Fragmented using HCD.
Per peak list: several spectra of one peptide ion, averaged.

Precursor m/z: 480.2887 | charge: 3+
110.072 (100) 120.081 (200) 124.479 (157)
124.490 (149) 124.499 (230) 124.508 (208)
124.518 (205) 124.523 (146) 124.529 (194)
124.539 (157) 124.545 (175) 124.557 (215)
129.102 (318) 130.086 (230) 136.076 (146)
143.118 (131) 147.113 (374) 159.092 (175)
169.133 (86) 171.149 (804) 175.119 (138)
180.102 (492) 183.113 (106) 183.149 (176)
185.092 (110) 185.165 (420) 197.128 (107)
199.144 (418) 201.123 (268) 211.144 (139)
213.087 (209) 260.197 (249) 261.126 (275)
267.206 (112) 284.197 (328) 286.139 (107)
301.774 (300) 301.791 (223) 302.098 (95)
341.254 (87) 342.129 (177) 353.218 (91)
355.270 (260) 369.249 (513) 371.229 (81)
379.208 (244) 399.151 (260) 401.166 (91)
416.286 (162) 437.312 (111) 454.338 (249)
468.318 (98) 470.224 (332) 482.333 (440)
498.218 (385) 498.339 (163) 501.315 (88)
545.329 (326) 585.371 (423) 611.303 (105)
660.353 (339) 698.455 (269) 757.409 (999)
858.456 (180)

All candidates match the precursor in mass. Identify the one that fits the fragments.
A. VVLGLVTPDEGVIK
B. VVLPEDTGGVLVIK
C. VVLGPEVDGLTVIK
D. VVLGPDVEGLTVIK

VVLGLVTPDEGVIK, listed as A.

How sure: confident, 99%
Identified fragments: 129.102 [y1-H2O] | 130.086 [y1-NH3] | 147.113 [y1] | 171.149 [a2] | 199.144 [b2] | 260.197 [y2] | 284.197 [int(LGL)] | 286.139 [int(EGV)] | 302.098 [int(DEG)] | 341.254 [y3-H2O] | 342.129 [int(PDE)] | 369.249 [b4] | 371.229 [int(GLVT)] | 379.208 [y7(2+)] | 399.151 [int(PDEG)] | 401.166 [int(DEGV)] | 416.286 [y4] | 454.338 [a5] | 482.333 [b5] | 498.218 [int(PDEGV)] | 545.329 [y5] | 611.303 [int(PDEGVI)] | 660.353 [y6] | 757.409 [y7] | 858.456 [y8]